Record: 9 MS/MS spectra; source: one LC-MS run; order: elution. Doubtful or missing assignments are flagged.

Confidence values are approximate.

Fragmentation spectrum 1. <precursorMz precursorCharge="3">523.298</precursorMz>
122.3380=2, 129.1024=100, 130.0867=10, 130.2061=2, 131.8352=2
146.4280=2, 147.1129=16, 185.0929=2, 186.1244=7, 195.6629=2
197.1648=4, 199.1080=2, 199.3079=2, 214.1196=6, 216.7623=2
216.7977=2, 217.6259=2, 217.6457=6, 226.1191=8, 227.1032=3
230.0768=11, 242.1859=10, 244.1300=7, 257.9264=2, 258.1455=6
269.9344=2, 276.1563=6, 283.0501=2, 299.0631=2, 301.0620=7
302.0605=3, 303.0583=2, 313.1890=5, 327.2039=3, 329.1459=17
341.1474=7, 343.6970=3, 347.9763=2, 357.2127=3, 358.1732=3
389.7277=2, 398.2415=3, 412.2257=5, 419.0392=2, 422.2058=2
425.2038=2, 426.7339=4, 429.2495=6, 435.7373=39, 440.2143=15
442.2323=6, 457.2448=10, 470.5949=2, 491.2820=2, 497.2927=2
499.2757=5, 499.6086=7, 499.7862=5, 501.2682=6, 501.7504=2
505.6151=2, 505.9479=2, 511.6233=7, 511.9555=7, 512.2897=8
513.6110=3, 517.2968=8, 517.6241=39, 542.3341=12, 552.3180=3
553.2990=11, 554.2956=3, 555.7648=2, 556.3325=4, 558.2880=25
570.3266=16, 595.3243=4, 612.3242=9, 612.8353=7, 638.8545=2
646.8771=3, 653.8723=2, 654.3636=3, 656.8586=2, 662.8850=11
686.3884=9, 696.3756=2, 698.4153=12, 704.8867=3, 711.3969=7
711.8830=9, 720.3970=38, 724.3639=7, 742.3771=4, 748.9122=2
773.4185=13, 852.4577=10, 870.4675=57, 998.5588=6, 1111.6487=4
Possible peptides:
1) KDNVLKPSKGPQEK, high, 99%
Annotation: y1 (147.1129), y2 (276.1563), y4 (501.2682), y5 (558.2880), y6 (686.3884), y6^2 (343.6970), y7 (773.4185), y8 (870.4675), y8^2 (435.7373), y9 (998.5588), y9^2 (499.7862), y10 (1111.6487), y10^2 (556.3325), y12^2 (662.8850), y13^2 (720.3970), b2 (244.1300), b3 (358.1732), b4 (457.2448), b5 (570.3266), b6 (698.4153), b7^2 (398.2415), b12^2 (646.8771), b13^2 (711.3969), y1-H2O (129.1024), y1-NH3 (130.0867), y2-H2O (258.1455), y8-H2O (852.4577), y8-H2O^2 (426.7339), y12-H2O^2 (653.8723), y12-NH3^2 (654.3636), y13-NH3^2 (711.8830), b2-H2O (226.1191), b2-NH3 (227.1032), b3-NH3 (341.1474), b4-NH3 (440.2143), b5-H2O (552.3180), b5-NH3 (553.2990), b7-NH3^2 (389.7277), b9-NH3^2 (497.2927), a4 (429.2495), a5 (542.3341), parent-H2O^3 (517.2968), parent-NH3^3 (517.6241), int. PS (185.0929), int. KG (186.1244), int. NV (214.1196), int. DN (230.0768), int. LK (242.1859), int. KPS (313.1890), int. NVL (327.2039), int. DNV (329.1459), int. DNVL (442.2323), int. PSKGPQ (595.3243)

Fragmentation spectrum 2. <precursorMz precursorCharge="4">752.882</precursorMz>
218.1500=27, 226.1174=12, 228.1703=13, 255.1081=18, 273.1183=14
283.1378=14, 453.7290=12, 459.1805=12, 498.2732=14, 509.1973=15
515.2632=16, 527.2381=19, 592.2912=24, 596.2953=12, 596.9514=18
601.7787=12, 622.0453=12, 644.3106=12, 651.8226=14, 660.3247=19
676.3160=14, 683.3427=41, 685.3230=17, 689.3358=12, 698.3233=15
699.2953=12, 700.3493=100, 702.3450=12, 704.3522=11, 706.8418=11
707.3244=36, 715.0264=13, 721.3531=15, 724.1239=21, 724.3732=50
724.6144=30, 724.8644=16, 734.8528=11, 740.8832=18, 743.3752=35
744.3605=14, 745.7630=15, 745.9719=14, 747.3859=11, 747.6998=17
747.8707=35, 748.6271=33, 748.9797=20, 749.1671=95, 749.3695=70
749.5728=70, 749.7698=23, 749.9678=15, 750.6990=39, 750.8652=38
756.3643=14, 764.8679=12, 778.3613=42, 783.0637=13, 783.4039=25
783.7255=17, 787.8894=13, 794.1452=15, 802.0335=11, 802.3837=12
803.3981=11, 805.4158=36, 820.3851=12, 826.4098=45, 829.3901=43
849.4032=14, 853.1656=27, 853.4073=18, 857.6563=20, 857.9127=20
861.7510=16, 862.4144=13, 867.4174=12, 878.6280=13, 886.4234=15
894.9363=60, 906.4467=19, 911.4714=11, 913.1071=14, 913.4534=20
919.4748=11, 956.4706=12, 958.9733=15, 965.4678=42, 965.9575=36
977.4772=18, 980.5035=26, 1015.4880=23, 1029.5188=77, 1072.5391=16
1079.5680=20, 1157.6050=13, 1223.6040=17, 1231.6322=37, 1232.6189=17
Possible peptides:
1) DRPVSQPSLVGSKEEPPPSRSGSGSGGASAK, fairly high, 90%
Annotation: y2 (218.1500), y9 (721.3531), y10 (778.3613), y15^2 (651.8226), y16^2 (700.3493), y17^2 (764.8679), y18^2 (829.3901), y21^2 (965.4678), y30^4 (724.1239), b6 (683.3427), b8 (867.4174), b9 (980.5035), b10 (1079.5680), b14^2 (740.8832), b15^2 (805.4158), b20^2 (1072.5391), y17-NH3^2 (756.3643), y18-H2O^2 (820.3851), y21-H2O^2 (956.4706), b2-NH3 (255.1081), b4-NH3^2 (226.1174), parent-NH3^4 (748.6271), int. SGGA (273.1183), y30^4 iso1 (724.3732)

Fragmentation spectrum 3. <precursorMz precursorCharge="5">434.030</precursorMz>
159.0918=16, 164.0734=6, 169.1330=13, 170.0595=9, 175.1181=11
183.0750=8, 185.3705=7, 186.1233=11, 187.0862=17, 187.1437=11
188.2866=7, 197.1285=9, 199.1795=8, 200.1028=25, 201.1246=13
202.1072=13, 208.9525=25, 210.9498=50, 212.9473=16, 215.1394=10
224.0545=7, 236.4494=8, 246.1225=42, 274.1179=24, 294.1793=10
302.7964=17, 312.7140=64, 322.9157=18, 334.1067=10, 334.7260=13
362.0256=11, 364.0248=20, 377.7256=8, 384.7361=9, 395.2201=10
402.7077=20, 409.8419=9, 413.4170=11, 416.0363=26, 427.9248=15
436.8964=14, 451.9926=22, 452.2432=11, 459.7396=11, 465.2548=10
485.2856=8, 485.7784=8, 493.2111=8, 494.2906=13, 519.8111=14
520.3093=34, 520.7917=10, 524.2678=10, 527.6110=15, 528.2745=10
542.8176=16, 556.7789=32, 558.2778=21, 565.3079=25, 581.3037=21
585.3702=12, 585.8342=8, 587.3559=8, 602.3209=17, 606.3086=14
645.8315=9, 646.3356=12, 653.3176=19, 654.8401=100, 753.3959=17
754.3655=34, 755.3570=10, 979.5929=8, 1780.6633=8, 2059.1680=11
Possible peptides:
1) SWAQLSGKPVGHEGGLRGSSR, high, 99%
Annotation: y1 (175.1181), y8^2 (395.2201), y9^2 (459.7396), y10^2 (528.2745), y11^2 (556.7789), y12^2 (606.3086), y13^2 (654.8401), y13^3 (436.8964), y16^3 (527.6110), y17^3 (565.3079), b2 (274.1179), y13-H2O^2 (645.8315), a2 (246.1225), imm. W (159.0918), y13-H2O^2 iso1 (646.3356)

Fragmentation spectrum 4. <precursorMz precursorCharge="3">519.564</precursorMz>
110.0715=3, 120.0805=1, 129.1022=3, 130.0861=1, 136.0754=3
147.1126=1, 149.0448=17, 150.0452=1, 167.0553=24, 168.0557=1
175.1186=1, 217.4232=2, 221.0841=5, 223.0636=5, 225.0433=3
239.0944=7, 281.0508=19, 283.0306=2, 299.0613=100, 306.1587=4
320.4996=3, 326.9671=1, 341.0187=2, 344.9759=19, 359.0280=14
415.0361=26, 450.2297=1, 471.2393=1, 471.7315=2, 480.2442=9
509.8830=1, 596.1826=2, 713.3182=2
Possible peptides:
1) MGYMDPRERDMR, fairly high, 90%
Annotation: y1 (175.1186), y2 (306.1587), y7^2 (480.2442), y11^2 (713.3182), y7-H2O^2 (471.2393), y7-NH3^2 (471.7315), imm. Y (136.0754)

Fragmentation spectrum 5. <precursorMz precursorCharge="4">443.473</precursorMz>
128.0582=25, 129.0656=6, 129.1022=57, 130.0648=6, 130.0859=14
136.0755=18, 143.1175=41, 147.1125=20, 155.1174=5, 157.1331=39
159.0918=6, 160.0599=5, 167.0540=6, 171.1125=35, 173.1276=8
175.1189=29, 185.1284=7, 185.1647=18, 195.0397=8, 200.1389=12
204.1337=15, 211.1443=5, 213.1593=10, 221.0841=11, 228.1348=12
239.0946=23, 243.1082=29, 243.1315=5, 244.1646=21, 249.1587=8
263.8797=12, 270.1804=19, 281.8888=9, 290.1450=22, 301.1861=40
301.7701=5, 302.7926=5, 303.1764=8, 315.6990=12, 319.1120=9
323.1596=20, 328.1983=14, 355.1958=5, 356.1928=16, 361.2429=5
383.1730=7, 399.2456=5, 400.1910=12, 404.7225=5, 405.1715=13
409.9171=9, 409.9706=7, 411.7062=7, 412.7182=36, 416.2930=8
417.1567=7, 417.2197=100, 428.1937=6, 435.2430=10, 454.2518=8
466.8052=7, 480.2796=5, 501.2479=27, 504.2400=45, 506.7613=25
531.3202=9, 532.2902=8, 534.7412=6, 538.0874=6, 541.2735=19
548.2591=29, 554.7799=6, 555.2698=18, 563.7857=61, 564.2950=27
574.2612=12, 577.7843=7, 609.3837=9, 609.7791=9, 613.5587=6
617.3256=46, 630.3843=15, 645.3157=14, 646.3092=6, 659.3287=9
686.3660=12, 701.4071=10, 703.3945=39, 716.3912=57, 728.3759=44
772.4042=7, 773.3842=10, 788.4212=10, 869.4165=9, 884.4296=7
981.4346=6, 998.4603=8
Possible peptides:
1) KEWLRSPDNPMNQR, fairly high, 90%
Annotation: y1 (175.1189), y2 (303.1764), y3 (417.2197), y4 (548.2591), y5 (645.3157), y5^2 (323.1596), b8^2 (506.7613), b9^2 (563.7857), y3-NH3 (400.1910), b9-H2O^2 (554.7799), b9-NH3^2 (555.2698), imm. W (159.0918)

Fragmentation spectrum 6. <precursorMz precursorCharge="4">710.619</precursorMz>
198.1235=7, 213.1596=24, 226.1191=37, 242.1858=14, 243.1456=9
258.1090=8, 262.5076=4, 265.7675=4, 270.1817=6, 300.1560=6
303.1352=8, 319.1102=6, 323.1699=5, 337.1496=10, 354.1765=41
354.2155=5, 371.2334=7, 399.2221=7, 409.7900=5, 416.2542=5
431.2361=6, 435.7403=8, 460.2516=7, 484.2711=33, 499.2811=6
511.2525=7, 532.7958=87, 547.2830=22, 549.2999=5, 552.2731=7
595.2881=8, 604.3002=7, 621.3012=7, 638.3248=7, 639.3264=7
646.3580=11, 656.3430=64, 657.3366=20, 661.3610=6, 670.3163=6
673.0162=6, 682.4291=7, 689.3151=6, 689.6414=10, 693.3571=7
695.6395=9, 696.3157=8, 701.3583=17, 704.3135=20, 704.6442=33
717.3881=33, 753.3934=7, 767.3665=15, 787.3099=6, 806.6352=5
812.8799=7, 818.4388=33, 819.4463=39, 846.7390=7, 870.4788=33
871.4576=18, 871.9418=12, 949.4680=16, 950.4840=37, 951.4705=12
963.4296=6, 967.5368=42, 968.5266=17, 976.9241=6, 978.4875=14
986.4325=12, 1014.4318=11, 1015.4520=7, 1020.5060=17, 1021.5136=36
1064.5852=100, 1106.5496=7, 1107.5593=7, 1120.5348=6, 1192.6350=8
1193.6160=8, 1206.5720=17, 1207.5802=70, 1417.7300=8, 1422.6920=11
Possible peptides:
1) [Acetyl]-M[Oxidation]LKPQPPQQTSQPQQPPPTQQAVAR, high, 99%
Annotation: y4 (416.2542), y8 (870.4788), y8^2 (435.7403), y9 (967.5368), y9^2 (484.2711), y10 (1064.5852), y10^2 (532.7958), y11 (1192.6350), y13 (1417.7300), b2 (303.1352), b3 (431.2361), b5 (656.3430), b6 (753.3934), b8 (978.4875), b9 (1106.5496), b10^2 (604.3002), b12 (1422.6920), y9-NH3 (950.4840), b4-NH3 (511.2525), b5-H2O (638.3248), b5-NH3 (639.3264), int. PQP (323.1699), int. PQQ (354.1765), int. PPQQT (552.2731), int. PQQTSQ (670.3163), b9 iso1 (1107.5593)

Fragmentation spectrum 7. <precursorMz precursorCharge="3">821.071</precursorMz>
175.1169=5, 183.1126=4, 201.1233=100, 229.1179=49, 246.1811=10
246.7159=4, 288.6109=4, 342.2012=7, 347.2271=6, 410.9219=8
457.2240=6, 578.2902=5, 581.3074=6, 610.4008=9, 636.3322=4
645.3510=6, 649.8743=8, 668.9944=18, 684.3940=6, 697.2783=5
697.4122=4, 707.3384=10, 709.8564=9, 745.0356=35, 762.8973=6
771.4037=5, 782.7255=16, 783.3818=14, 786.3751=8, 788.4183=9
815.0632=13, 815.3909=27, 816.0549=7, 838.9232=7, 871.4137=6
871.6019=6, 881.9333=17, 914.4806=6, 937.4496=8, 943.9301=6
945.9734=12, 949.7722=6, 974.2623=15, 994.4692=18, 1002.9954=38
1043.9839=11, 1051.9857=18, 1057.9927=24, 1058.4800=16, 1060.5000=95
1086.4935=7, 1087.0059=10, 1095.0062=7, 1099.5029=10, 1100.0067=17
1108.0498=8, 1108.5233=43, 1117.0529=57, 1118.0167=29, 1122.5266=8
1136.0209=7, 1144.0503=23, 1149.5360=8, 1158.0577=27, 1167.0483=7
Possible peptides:
1) DLLDNQSQEEQRREMLETVK, high, 99%
Annotation: y2 (246.1811), y3 (347.2271), y10^2 (645.3510), y14^2 (881.9333), y15^2 (945.9734), y16^2 (1002.9954), y17^2 (1060.5000), y17^3 (707.3384), y18^2 (1117.0529), y18^3 (745.0356), y19^3 (782.7255), b2 (229.1179), b3 (342.2012), b4 (457.2240), b7 (786.3751), b14^2 (871.4137), b17^2 (1057.9927), b18^2 (1108.5233), b19^2 (1158.0577), y15-NH3^2 (937.4496), y16-NH3^2 (994.4692), y17-NH3^2 (1051.9857), y18-H2O^2 (1108.0498), b18-H2O^2 (1099.5029), b18-NH3^2 (1100.0067), b19-NH3^2 (1149.5360), a2 (201.1233), parent-H2O^3 (815.0632), parent-NH3^3 (815.3909)

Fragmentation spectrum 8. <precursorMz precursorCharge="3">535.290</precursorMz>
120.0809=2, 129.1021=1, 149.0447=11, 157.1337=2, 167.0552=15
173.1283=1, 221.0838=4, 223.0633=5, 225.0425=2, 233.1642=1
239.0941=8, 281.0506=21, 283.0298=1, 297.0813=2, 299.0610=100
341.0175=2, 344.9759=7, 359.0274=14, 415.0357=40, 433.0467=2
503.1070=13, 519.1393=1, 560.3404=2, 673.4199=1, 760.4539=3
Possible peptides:
1) AIDDASASISLAQLTK, low, 60%
Annotation: y5 (560.3404), y6 (673.4199), y7 (760.4539), y1-H2O (129.1021), a2 (157.1337)

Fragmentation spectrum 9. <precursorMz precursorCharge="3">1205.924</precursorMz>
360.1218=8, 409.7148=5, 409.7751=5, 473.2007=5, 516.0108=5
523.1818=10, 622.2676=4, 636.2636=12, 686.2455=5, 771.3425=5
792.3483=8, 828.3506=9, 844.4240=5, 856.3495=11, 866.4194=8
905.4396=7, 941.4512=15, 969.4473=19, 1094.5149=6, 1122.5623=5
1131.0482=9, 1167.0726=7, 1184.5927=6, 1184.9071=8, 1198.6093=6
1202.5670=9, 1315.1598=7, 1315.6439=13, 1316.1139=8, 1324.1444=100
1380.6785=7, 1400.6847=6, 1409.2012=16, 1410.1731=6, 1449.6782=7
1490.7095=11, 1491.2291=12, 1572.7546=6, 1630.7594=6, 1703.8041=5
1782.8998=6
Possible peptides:
1) LPM[Oxidation]DYYGIPFAAPTALASRDGNLANNPYSGDVTK, fairly high, 90%
Annotation: y8 (866.4194), y10 (1094.5149), y14 (1449.6782), y22^2 (1131.0482), y26^2 (1324.1444), y27^2 (1380.6785), y28^2 (1409.2012), y29^2 (1490.7095), b4 (473.2007), b5 (636.2636), b7 (856.3495), y16-NH3 (1703.8041), y26-H2O^2 (1315.1598), y26-NH3^2 (1315.6439), y28-NH3^2 (1400.6847), b7-CH4SO (792.3483), a7 (828.3506), int. PM[Oxidation]D (360.1218), int. PM[Oxidation]DY (523.1818), int. PM[Oxidation]DYY (686.2455)

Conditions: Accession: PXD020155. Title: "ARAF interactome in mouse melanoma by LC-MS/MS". Sample source (organism): Mus musculus. Experimental condition: strain: NRAS-mutated mouse melanoma cells; material: cultured melanoma cells; medium: HAM F-12 with 10% fetal bovine serum; extract: anti-ARAF immunoprecipitation, on-bead tryptic digest. The proteins underwent trypsin digestion. Run on Q Exactive HF-X, fragmented with HCD.